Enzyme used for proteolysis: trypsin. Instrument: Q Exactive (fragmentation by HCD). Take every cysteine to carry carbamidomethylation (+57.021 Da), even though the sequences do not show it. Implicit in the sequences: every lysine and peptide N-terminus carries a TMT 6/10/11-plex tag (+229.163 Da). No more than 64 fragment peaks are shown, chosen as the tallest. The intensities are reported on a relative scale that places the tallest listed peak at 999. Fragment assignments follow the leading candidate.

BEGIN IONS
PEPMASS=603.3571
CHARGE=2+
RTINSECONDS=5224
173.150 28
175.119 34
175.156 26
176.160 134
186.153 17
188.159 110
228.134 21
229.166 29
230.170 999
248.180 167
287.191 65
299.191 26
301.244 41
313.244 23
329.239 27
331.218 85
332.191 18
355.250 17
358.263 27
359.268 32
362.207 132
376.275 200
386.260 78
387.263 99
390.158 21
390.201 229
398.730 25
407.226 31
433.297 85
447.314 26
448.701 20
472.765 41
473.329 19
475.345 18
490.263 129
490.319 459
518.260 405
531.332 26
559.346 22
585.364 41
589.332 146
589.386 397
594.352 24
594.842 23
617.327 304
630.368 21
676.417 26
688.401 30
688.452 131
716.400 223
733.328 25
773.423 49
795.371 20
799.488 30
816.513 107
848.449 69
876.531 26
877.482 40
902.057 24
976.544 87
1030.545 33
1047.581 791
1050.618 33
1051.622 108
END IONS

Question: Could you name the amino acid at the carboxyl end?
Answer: It is lysine (K).

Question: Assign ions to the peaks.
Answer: {"intact tag": 230.170, "y3": 490.319, "b2": 518.260, "y4": 589.386, "b3": 617.327, "b1": 390.201, "b4": 716.400, "y1": 376.275, "a3": 589.332, "a1": 362.207, "y5": 688.452, "a2": 490.263, "y6": 816.513, "y2": 433.297, "b5": 773.423, "y6-NH3": 799.488, "a4": 688.401, "y1-H2O": 358.263, "precursor-H2O++": 594.352, "precursor-NH3++": 594.842, "int(QV)": 228.134}

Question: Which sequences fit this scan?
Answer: CQVVGGK - very high, 99%

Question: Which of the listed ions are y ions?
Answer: y1, y2, y3, y4, y5 and y6.

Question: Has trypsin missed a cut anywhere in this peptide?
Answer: Zero missed sites.

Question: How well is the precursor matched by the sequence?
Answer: From the calculated m/z, 603.3575, an error of -0.6 ppm follows.

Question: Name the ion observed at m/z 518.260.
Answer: The peak at m/z 518.260 comes from b2, that is, the first 2 residues (CQ), charge 1+.